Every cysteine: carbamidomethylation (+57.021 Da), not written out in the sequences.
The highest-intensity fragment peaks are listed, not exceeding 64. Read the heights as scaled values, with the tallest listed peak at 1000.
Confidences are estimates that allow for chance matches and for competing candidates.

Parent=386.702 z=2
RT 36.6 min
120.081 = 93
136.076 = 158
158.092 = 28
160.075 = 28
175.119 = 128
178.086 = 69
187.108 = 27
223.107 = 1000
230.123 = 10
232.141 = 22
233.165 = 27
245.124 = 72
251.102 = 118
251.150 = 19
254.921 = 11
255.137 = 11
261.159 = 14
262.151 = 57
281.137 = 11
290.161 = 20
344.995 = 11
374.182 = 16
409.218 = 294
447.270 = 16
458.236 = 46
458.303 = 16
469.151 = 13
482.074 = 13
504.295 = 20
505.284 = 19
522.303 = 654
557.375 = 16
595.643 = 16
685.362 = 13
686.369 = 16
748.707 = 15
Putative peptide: SYLFSR
Estimated probability: 0.99
Formula: C36H53N9O10; Matched intensity: 86%; Protein: Trafficking protein particle complex subunit 10 (TRAPPC10, P48553); Position in protein: 308-313; Species: Homo sapiens; Stretches of unproven order: none
Fragment assignments:
120.081 = 93 <imm F>
136.076 = 158 <imm Y>
158.092 = 28 <y1-17>
160.075 = 28 <n/a>
175.119 = 128 <y1>
178.086 = 69 <n/a>
187.108 = 27 <n/a>
223.107 = 1000 <a2>
230.123 = 10 <n/a>
232.141 = 22 <n/a>
233.165 = 27 <internal-LF-28>
245.124 = 72 <y2-17>
251.102 = 118 <b2>
251.150 = 19 <n/a>
254.921 = 11 <n/a>
255.137 = 11 <n/a>
261.159 = 14 <internal-LF>
262.151 = 57 <y2>
281.137 = 11 <n/a>
290.161 = 20 <n/a>
344.995 = 11 <n/a>
374.182 = 16 <n/a>
409.218 = 294 <y3>
447.270 = 16 <n/a>
458.236 = 46 <n/a>
458.303 = 16 <n/a>
469.151 = 13 <n/a>
482.074 = 13 <n/a>
504.295 = 20 <y4-18>
505.284 = 19 <n/a>
522.303 = 654 <y4>
557.375 = 16 <n/a>
595.643 = 16 <n/a>
685.362 = 13 <y5>
686.369 = 16 <n/a>
748.707 = 15 <n/a>

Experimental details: The sample was prepared from Homo sapiens. The protease used was trypsin. The peptide ions were fragmented by HCD.